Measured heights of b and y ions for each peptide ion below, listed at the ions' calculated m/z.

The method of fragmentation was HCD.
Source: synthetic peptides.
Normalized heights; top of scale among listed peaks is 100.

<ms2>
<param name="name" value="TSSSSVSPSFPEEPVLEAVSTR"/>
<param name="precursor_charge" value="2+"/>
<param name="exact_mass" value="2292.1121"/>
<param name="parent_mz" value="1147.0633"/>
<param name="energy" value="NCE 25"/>
<mz>175.119 189.087 276.167 363.151 363.199 450.183 462.267 533.304 549.251 636.284 662.347 663.849 733.336 737.383 775.431 820.368 829.425 872.941 922.475 965.991 967.437 971.552 1009.507 1053.023 1100.595 1193.532 1229.637 1322.575 1326.690 1473.758 1560.790 1657.843 1744.875</mz>
<intensity>3 1 2 3 16 6 5 12 10 19 8 6 3 3 5 4 25 27 2 2 17 24 2 3 7 2 2 4 100 10 6 56 23</intensity>
<ann>"y1" "b2" "y2" "b4" "y3" "b5" "y4" "y5" "b6" "b7" "y6" "y12++" "b8" "y13++" "y7" "b9" "y15++" "y16++" "y17++" "y18++" "b10" "y9" "y19++" "y20++" "y10" "b12" "y11" "b13" "y12" "y13" "y14" "y15" "y16"</ann>
</ms2>

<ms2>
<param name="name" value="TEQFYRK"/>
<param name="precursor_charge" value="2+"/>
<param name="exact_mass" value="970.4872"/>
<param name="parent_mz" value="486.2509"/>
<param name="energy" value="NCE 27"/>
<mz>147.113 231.098 371.206 435.727 466.277 613.346 741.404</mz>
<intensity>100 36 47 13 28 49 98</intensity>
<ann>"y1" "b2" "y5++" "y6++" "y3" "y4" "y5"</ann>
</ms2>

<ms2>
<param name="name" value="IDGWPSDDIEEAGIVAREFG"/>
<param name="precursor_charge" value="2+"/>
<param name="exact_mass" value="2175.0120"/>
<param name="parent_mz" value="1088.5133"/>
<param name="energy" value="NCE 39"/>
<mz>229.118 286.140 508.251 579.289 678.357 791.441 848.462 919.500 1048.542 1177.585 1290.669 1405.696 1520.723 1607.755 1704.807</mz>
<intensity>60 69 16 35 41 18 45 77 63 69 72 49 30 29 100</intensity>
<ann>"b2" "b3" "y4" "y5" "y6" "y7" "y8" "y9" "y10" "y11" "y12" "y13" "y14" "y15" "y16"</ann>
</ms2>

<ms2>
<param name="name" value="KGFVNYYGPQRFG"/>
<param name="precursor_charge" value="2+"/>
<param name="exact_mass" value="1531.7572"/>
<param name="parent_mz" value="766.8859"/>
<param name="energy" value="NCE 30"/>
<mz>186.124 223.108 333.192 379.209 432.261 507.267 546.303 604.320 655.836 661.342 674.328 702.838 709.367 729.370 824.405 872.430 929.452 987.468 1101.511 1154.563 1200.580 1347.648 1404.670</mz>
<intensity>12 4 24 11 44 3 8 28 20 98 2 1 17 7 93 15 7 55 100 3 34 13 33</intensity>
<ann>"b2" "y2" "b3" "y3" "b4" "y4" "b5" "y5" "b11++" "y6" "y11++" "y12++" "b6" "b12++" "y7" "b7" "b8" "y8" "y9" "b10" "y10" "y11" "y12"</ann>
</ms2>

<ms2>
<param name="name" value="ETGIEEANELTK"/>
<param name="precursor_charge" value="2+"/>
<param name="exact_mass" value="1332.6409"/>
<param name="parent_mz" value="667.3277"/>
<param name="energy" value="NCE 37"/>
<mz>147.113 231.098 248.160 288.119 361.245 490.287 604.330 675.367 804.410 933.452 1103.558</mz>
<intensity>60 33 52 40 41 29 30 61 62 100 29</intensity>
<ann>"y1" "b2" "y2" "b3" "y3" "y4" "y5" "y6" "y7" "y8" "y10"</ann>
</ms2>